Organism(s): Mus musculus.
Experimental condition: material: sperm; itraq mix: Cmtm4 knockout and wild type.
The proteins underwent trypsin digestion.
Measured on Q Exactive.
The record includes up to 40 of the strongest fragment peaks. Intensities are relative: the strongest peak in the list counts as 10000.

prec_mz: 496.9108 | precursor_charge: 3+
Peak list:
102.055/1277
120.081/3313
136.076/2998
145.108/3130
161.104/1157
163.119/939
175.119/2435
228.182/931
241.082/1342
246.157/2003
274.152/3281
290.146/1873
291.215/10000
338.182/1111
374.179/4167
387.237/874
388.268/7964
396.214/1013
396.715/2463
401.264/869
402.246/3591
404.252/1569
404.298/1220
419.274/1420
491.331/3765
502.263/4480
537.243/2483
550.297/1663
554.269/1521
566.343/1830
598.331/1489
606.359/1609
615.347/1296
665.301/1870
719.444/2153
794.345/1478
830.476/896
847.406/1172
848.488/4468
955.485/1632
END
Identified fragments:
291.215 y1 +K[iTRAQ4plex]
419.274 y2 +Q
566.343 y3 +F
374.179 b2 +[iTRAQ4plex]-ND
537.243 b3 +Y
665.301 b4 +Q
794.345 b5 +E
401.264 y2-18
402.246 y2-17
102.055 E immonium
120.081 F immonium
136.076 Y immonium
145.108 whole tag
Peptide: [iTRAQ4plex]-NDYQEEFQK[iTRAQ4plex] (99%)
Mods: an iTRAQ 4-plex tag on the N-terminus and an iTRAQ 4-plex tag on K9
Molecular formula: C60[13C]6H97N15[15N]2O22
Monoisotopic mass: 1487.7136 Da
Precursor error: -2.0 ppm
Share of listed intensity explained: 41%
Measured neutral mass: 1487.711 Da